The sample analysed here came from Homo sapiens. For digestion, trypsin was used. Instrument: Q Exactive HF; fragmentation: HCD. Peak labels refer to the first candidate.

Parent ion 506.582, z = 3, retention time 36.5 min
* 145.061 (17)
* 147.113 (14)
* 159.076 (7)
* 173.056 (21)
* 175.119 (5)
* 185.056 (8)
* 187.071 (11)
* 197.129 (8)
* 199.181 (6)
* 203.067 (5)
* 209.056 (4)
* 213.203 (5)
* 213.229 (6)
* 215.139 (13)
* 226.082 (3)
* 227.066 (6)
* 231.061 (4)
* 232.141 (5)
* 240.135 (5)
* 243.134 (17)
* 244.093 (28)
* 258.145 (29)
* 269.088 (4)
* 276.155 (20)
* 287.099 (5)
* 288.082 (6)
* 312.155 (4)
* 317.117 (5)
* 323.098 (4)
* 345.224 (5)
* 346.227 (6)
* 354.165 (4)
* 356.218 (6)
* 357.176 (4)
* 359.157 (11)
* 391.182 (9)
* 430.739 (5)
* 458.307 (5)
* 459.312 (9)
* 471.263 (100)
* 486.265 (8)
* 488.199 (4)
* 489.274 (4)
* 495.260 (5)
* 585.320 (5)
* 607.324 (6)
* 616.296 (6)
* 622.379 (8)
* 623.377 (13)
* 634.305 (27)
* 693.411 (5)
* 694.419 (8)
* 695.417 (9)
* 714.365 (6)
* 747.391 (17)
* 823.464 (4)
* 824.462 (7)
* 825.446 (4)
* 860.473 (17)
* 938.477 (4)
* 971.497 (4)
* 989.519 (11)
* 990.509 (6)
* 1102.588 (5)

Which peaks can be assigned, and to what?
y1: 147.113
y2: 276.155
y3: 391.182
y5: 634.305
y6: 747.391
y7: 860.473
y7++: 430.739
y8: 989.519
y8++: 495.260
y9: 1102.588
b2: 173.056
b3: 288.082
y2-H2O: 258.145
y4-H2O: 488.199
y5-H2O: 616.296
y8-H2O: 971.497
y10-NH3++: 607.324
a2: 145.061
int LEL: 356.218
int DQL: 357.176
int KDD: 359.157

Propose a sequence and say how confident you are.
GDDQLELIKDDEK, 99%